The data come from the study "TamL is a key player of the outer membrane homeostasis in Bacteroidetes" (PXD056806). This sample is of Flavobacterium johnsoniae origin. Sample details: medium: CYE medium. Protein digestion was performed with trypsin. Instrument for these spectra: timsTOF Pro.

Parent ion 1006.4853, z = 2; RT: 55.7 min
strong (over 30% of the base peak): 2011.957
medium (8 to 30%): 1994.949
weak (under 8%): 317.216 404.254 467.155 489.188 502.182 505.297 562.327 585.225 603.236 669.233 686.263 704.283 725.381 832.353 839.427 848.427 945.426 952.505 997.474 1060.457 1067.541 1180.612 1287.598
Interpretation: GGSDGQTTQIDLNYGTSLGK [99%]
Chemical formula: C83H134N24O34 | Calculated monoisotopic mass: 2010.9494 Da | Matched intensity: 91% | Backbone bonds with an ion: 13 of 19 | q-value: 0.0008 | Protein: Iron complex outermembrane recepter protein (SAMN05444388_101451, A0A1M5GK54) | Position in protein: 202-221 | Species: Flavobacterium johnsoniae
Labelled peaks:
2011.96: precursor
1180.61: y11
1067.54: y10
997.47: precursor-18^2
945.43: b10
725.38: y7
952.51: y9
839.43: y8
317.22: y3
404.25: y4
848.43: y16^2
562.33: y6
686.26: b8-18
603.24: b7
585.23: b7-18
1060.46: b11
832.35: b9
704.28: b8
505.30: y5
1287.60: b13
502.18: b6